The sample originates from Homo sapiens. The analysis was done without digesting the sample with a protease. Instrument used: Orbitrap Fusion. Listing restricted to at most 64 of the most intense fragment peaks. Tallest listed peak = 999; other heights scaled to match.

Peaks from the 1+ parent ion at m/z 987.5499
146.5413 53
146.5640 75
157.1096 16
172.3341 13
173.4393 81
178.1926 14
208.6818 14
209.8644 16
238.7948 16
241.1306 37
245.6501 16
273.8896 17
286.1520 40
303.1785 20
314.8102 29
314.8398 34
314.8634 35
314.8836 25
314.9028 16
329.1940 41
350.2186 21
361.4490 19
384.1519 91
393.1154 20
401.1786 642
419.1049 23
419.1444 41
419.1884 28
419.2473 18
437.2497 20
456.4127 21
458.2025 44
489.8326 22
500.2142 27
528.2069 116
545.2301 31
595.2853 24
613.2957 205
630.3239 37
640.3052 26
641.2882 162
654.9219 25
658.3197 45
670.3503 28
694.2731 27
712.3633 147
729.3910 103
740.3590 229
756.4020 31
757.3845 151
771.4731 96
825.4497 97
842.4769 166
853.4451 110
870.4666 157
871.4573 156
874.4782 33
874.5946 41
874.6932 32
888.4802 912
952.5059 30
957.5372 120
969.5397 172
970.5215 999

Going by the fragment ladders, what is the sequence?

The neutral mass calculated from the precursor m/z 987.5499 and charge 1+ is 986.543 Da.

b series, N-terminal end first, starting from the mass of a proton (1.007):
b2 286.1520: +285.1447 = a gap that fits E + R, or V + W (order open)
b3 401.1786: +115.0266 = D
b4 458.2025: +57.0239 = G
b5 545.2301: +87.0276 = S
b6 658.3197: +113.0896 = L/I
b7 757.3845: +99.0648 = V
b8 870.4666: +113.0821 = L/I
What remains between the final b ion and the whole peptide (MH+, less water)? 99.07 = V

Together the steps give [285.1447]DGSLVLV, with each open stretch written as its mass. L = Leu or Ile.

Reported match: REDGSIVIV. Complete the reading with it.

Gap 285.1447 -> RE (285.144)
Whole peptide: calculated 986.540 Da, measured 986.543.

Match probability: 99%
Peak annotations: 970.5215 [precursor-NH3] | 401.1786 [b3] | 740.3590 [b7-NH3] | 969.5397 [precursor-H2O] | 842.4769 [a8] | 641.2882 [b6-NH3] | 870.4666 [b8] | 757.3845 [b7] | 528.2069 [b5-NH3] | 853.4451 [b8-NH3] | 729.3910 [a7] | 658.3197 [b6] | 458.2025 [b4] | 286.1520 [b2] | 630.3239 [a6] | 545.2301 [b5] | 640.3052 [b6-H2O]